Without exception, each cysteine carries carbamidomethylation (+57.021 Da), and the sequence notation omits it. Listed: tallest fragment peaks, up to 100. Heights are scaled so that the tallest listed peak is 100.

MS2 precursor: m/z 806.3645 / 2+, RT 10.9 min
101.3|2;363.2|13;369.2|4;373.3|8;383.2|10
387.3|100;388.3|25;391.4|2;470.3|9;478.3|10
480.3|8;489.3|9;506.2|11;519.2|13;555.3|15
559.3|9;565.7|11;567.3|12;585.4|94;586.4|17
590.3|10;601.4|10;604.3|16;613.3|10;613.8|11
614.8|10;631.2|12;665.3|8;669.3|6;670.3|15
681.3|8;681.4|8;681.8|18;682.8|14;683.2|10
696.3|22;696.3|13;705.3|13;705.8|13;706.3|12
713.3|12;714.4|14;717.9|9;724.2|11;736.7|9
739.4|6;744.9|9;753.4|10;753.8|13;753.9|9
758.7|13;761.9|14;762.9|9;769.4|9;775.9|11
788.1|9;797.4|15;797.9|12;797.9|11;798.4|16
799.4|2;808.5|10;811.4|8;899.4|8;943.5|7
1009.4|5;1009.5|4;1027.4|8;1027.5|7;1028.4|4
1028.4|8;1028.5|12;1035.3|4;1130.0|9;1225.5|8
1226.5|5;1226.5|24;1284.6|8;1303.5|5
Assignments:
m/z 369.2: y(4)-H2O
m/z 387.3: y(4)
m/z 388.3: y(4) isotope
m/z 470.3: y(5)-H2O
m/z 555.3: b(5)
m/z 567.3: y(6)-H2O
m/z 585.4: y(6)
m/z 586.4: y(6) isotope
m/z 613.3: b(11) 2+
m/z 669.3: b(6)
m/z 714.4: y(7)
m/z 769.4: a(7)
m/z 943.5: y(9)
m/z 1009.4: b(9)-H2O
m/z 1027.4: b(9)
m/z 1225.5: b(11)
m/z 1226.5: b(11) isotope
Possible peptides:
  NTDHSNQTEPTPSLA (0.99)
Theoretical neutral mass: 1610.7172 Da
Cleavages seen: 5 of 14
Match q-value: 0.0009
Species: Saccharomyces cerevisiae
Measured neutral mass: 1610.714 Da
Order taken from the database: N1-S5, Q7-T8, P10-T11, P12-A15

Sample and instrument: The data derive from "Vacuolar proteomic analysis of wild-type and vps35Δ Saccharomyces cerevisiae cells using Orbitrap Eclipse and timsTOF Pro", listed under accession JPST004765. The sample is from Saccharomyces cerevisiae. Label-free proteomics of vacuoles isolated from wild-type and vps35Δ (retromer-deficient) Saccharomyces cerevisiae BY4741 cells harvested at stationary phase. The aim is to identify retromer cargoes that accumulate on vacuoles when retromer fails and that promote vacuolar membrane curvature linked to lipid droplet degradation. Sample conditions: strain: BY4741; material: isolated vacuoles; genotype: vps35 deletion; time: stationary phase. The proteins had been digested by trypsin. Fragment masses are of low resolution, good to about 0.5 m/z.